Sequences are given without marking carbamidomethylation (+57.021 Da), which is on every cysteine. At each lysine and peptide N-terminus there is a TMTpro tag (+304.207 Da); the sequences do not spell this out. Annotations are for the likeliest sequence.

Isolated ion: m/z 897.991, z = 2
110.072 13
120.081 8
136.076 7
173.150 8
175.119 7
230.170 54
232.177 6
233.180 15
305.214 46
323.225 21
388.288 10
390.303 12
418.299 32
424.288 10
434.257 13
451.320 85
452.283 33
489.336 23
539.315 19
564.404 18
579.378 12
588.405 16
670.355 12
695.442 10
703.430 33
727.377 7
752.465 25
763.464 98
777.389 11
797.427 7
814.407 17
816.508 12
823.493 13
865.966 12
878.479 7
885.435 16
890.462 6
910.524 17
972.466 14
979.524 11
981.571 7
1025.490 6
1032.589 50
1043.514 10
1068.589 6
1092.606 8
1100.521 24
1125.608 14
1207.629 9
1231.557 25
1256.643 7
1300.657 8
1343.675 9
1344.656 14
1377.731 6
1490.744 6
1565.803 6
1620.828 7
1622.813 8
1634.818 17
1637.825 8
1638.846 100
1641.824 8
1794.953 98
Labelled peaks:
451.32  y(1)
564.40  y(2)
695.44  y(3)
752.47  y(4)
823.49  y(5)
910.52  y(6)
981.57  y(7)
1068.59  y(8)
1125.61  y(9)
1256.64  y(10)
1343.68  y(11)
452.28  b(1)
539.32  b(2)
670.36  b(3)
727.38  b(4)
814.41  b(5)
885.44  b(6)
972.47  b(7)
1043.51  b(8)
1100.52  b(9)
1231.56  b(10)
1344.66  b(11)
1025.49  b(8)-H2O
424.29  a(1)
120.08  immonium F
305.21  cleaved tag
Plausible peptides:
* FSMGSASAGMIK | 0.99
Modified residues: only the fixed ones | Intensity explained: 38% | Cleavages seen: 11 of 11 | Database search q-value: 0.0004 | Protein: Complex I assembly factor ACAD9, mitochondrial (ACAD9, A0A9F2R193) | Order taken from the database: none

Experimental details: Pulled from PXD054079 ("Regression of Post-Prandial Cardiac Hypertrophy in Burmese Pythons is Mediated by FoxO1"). This one is from Python bivittatus. Enzymatic digestion was performed using trypsin. What were the spectra measured on? Q Exactive HF-X. Note that fragments of known charge are reported as if singly charged.